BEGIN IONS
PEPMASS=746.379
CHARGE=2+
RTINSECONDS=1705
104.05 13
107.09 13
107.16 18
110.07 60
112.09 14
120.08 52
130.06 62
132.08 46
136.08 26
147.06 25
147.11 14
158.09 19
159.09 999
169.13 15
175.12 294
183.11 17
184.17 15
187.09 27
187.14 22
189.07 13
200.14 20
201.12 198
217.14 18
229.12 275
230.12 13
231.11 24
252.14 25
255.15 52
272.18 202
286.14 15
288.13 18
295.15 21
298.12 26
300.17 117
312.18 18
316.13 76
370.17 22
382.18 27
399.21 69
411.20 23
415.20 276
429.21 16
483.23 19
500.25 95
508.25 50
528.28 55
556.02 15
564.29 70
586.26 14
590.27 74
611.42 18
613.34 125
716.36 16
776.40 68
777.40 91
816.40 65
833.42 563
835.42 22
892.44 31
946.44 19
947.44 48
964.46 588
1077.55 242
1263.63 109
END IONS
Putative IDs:
1. VEWLMGYLTSHR [probable]
Mods: none | Molecular formula: C68H102N18O18S | Calculated mass: 1490.7340 Da | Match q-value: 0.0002 | Order taken from the database: V1-E2
Identified fragments: imm W 159.09 | y8 964.46 | y7 833.42 | y1 175.12 | b3 415.20 | b2 229.12 | y9 1077.55 | WL-CO internal 272.18 | a2 201.12 | y5 613.34 | WL internal 300.17 | y10 1263.63 | y4 500.25 | EW internal 316.13 | y3 399.21 | y6 776.40 | y7-NH3 816.40 | imm H 110.07 | b4 528.28 | y8-NH3 947.44 | y3-NH3 382.18 | EW-H2O internal 298.12 | imm Y 136.08 | y2-NH3 295.15 | y4-NH3 483.23 | y1-NH3 158.09 | y2 312.18 | EW-CO internal 288.13 | EWL internal 429.21 | imm R-NH3 112.09 | imm M 104.05 | MG internal 189.07

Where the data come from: The proteins had been digested by trypsin. Fragmentation mode: HCD.